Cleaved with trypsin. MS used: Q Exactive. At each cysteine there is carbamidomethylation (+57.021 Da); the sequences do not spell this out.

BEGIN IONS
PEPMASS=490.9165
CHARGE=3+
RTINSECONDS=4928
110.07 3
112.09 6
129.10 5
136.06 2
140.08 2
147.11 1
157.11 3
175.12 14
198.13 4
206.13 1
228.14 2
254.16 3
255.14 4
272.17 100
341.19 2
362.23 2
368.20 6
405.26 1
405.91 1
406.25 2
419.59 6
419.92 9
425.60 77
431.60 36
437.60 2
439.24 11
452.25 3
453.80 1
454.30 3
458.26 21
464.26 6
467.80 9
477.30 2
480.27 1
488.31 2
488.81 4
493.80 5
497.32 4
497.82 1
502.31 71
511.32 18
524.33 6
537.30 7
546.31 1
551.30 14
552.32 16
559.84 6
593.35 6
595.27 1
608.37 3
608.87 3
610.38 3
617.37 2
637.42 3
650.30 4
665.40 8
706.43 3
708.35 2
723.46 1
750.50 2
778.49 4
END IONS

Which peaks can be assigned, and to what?
y2+	272.17
prec-H3PO4+++	458.26
b6-H3PO4+	552.32
y1+	175.12
b10-H3PO4++	551.30
b5-H3PO4+	439.24
b9-H3PO4++	467.80
b7-H3PO4+	665.40
b4-H3PO4+	368.20
immonium R-NH3	112.09
b8-H3PO4+	778.49
b6+	650.30
y2-NH3+	255.14
y8-H3PO4++	454.30
y2-H2O+	254.16
y5-H3PO4+	610.38
y1-H2O+	157.11
b2+	228.14
y5+	708.35
y3-H3PO4+	341.19
y6-H3PO4++	362.23
y6-H3PO4+	723.46
y4+	595.27

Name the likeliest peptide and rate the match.
RAAS[+79.9663]ALLLRS[+79.9663]PR (prob. 0.99)